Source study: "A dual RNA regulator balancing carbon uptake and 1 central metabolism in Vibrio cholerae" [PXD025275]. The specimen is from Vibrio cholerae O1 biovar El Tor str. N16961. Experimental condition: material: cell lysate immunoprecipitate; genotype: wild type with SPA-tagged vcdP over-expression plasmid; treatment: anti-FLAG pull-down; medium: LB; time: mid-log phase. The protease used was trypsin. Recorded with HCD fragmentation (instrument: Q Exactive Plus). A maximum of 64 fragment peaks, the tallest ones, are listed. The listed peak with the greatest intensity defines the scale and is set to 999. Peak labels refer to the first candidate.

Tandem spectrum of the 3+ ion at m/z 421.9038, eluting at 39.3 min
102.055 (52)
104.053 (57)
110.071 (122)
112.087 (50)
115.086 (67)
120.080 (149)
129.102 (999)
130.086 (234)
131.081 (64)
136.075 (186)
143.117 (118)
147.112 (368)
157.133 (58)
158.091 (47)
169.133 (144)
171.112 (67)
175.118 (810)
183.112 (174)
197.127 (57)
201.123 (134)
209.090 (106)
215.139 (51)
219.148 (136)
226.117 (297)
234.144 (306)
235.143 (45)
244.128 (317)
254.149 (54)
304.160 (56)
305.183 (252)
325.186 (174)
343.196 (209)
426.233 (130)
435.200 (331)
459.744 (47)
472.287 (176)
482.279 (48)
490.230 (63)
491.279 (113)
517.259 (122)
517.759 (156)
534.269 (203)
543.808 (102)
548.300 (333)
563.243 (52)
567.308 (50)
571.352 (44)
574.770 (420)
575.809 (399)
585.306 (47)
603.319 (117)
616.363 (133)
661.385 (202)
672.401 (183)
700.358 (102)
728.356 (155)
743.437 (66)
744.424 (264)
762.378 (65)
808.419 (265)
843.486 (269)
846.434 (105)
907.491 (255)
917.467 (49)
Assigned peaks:
147.112  y1 +K
234.144  y2 +S
305.183  y3 +A
491.279  y5 +SV
548.300  y6 +G
661.385  y7 +L
808.419  y8 +M[+15.9949]
907.491  y9 +V
575.809  y11(2+) +DK
603.319  b5
129.102  y1-18
130.086  y1-17
744.424  y8-64
843.486  y9-64
543.808  y11-64(2+)
585.306  b5-18
201.123  a2
226.117  int(GSV-18)
244.128  int(GSV)
343.196  int(DKV)
490.230  int(DKVM[+15.9949])
104.053  immonium M
Peptide call: IDKVM[+15.9949]LGSVASK
Certainty: 99%
Chemical formula: C54H98N14O18S; Calculated mass: 1262.6904 Da; Bonds covered: 9 of 11; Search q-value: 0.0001; Source protein: Universal stress protein (VC_0428, Q9KUT7); Location: 118-129; Organism: Vibrio cholerae